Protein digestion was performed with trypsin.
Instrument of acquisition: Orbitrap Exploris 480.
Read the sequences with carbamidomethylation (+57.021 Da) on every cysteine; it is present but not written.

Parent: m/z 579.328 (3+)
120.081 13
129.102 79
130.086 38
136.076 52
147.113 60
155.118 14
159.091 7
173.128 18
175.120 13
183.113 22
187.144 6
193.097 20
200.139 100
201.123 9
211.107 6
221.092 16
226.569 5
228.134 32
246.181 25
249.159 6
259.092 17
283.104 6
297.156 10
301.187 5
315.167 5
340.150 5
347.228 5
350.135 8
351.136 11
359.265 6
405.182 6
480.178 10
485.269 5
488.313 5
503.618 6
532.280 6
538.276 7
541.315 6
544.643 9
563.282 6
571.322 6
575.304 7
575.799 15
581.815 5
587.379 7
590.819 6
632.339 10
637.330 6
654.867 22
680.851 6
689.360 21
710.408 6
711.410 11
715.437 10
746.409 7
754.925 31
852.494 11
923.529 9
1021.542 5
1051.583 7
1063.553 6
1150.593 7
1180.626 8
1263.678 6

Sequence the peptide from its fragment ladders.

Precursor at m/z 579.328 and 3+, hence neutral mass 1734.962 Da.

y ions: C-terminus first, starting mass water plus a proton (19.018):
y1 147.113: +128.095 = K
y2 246.181: +99.068 = V
y3 359.265: +113.084 = L/I
y4 488.313: +129.048 = E
y5 587.379: +99.066 = V
y6 715.437: +128.058 = Q
y7 852.494: +137.057 = H
y8 923.529: +71.035 = A
y9 1051.583: +128.054 = Q
y10 1180.626: +129.043 = E
Beyond the last y ion, up to the whole peptide (MH+): 555.34 = an unassigned stretch

We read the b series from the N-terminus, starting from a proton (1.007):
b2 228.134: +227.127 = a gap that could be A + R, or L/I + N, or Q + V
b3 315.167: +87.033 = S
b(n) 1021.542: +706.375 = an unassigned stretch

b 315.167 plus y 1180.626 differs from the neutral mass plus two protons by 241.18 = a gap that could be K + L/I

What the steps support is <227.127>S<241.18>EQAHQVELVK; they leave the rest open. L = Leu or Ile.

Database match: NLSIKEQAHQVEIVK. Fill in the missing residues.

227.127 Da is NL, whose residues add up to 227.127.
241.18 Da is IK, whose residues add up to 241.179.
Total: 1734.963 Da calculated, 1734.962 Da from the precursor.

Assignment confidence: firm, 99%
Fragment ions:
- 147.113: y1+
- 246.181: y2+
- 359.265: y3+
- 488.313: y4+
- 587.379: y5+
- 715.437: y6+
- 852.494: y7+
- 923.529: y8+
- 1051.583: y9+
- 1180.626: y10+
- 590.819: y10++
- 654.867: y11++
- 711.410: y12++
- 754.925: y13++
- 503.618: y13+++
- 541.315: y14+++
- 228.134: b2+
- 315.167: b3+
- 1021.542: b9+
- 575.304: b10++
- 689.360: b12++
- 129.102: y1-H2O+
- 130.086: y1-NH3+
- 581.815: y10-H2O++
- 746.409: y13-NH3++
- 211.107: b2-NH3+
- 297.156: b3-H2O+
- 680.851: b12-NH3++
- 200.139: a2+
- 173.128: internal LS-CO
- 183.113: internal LS-H2O
- 201.123: internal LS